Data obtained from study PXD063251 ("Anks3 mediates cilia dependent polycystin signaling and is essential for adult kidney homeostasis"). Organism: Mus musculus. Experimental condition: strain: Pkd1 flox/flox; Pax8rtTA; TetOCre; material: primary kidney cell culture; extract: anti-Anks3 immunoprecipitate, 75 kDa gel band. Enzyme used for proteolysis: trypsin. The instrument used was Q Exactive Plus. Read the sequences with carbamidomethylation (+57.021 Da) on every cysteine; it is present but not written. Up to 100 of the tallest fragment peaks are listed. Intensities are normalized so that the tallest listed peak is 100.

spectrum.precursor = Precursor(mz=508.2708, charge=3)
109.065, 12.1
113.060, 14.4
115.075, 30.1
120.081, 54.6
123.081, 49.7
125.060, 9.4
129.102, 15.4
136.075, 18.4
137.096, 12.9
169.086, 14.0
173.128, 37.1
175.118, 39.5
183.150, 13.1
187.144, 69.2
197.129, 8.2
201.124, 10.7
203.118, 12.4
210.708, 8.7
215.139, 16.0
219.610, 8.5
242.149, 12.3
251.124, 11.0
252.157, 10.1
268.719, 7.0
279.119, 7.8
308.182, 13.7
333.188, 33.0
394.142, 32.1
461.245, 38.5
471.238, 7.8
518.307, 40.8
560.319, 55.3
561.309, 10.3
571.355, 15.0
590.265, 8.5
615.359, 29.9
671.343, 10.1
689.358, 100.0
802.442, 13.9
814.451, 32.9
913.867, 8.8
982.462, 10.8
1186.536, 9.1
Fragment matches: imm. F (120.081); y1 (175.118); a2 (187.144); b2-H2O (197.129); b2 (215.139); y3 (333.188); FMD internal (394.142); y4 (461.245); y5 (560.319); b5-H2O (590.265); y6-H2O (671.343); y6 (689.358); y7 (802.442)
Best match: TIFMDLIEVQSAR, probability 0.99
Mods: none; Calculated monoisotopic mass: 1521.7861 Da; Mass error: +2.9 ppm; Intensity explained: 49%; Backbone bonds with an ion: 7 of 12; Organism: Mus musculus; Precursor neutral mass: 1521.791 Da